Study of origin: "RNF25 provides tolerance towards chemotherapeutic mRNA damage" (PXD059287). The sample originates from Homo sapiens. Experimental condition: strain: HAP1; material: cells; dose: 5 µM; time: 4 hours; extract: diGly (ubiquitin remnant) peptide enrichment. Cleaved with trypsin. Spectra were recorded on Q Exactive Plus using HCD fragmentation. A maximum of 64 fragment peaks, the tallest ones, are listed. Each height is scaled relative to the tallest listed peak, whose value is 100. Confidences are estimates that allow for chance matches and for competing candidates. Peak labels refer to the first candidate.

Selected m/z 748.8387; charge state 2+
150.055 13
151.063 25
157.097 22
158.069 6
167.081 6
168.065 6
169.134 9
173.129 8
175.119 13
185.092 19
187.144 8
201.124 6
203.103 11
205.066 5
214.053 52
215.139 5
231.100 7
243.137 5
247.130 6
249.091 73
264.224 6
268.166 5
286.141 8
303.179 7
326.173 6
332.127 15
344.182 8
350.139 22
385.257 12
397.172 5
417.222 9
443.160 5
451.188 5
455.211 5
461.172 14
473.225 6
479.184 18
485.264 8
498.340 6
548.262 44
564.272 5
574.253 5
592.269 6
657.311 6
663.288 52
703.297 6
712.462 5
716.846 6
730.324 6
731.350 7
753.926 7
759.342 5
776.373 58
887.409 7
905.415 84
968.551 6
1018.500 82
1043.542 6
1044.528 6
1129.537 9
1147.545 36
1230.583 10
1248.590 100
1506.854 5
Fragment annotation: 175.119 y1 +R; 303.179 y2 +Q; 417.222 y3 +N; 548.262 y4 +M; 663.288 y5 +D; 776.373 y6 +I; 905.415 y7 +E; 1018.500 y8 +L; 1147.545 y9 +E; 1248.590 y10 +T; 249.091 b2 +TM[Oxidation]; 350.139 b3 +T; 479.184 b4 +E; 592.269 b5 +L; 759.342 y6-NH3; 887.409 y7-H2O; 1129.537 y9-H2O; 1230.583 y10-H2O; 185.092 b2-CH4SO; 286.141 b3-CH4SO; 332.127 b3-H2O; 461.172 b4-H2O; 574.253 b5-H2O; 657.311 b6-CH4SO; 703.297 b6-H2O; 451.188 a4; 564.272 a5; 716.846 parent-CH4SO 2+; 203.103 internal-TE-CO; 231.100 internal-TE; 326.173 internal-TEL-H2O; 344.182 internal-TEL; 473.225 internal-TELE; 485.264 internal-ELEI
Potential peptides:
- TM[Oxidation]TELEIDMNQR (99%)
Modified residues: oxidation on M2
Elemental formula: C59H101N17O24S2
Matched intensity: 74%
Bonds covered: 10 of 11
Source protein: Ubiquitin carboxyl-terminal hydrolase 5 (USP5, P45974)
Species: Homo sapiens
Observed mass: 1495.663 Da
Residues whose order the peaks leave open: T1-M2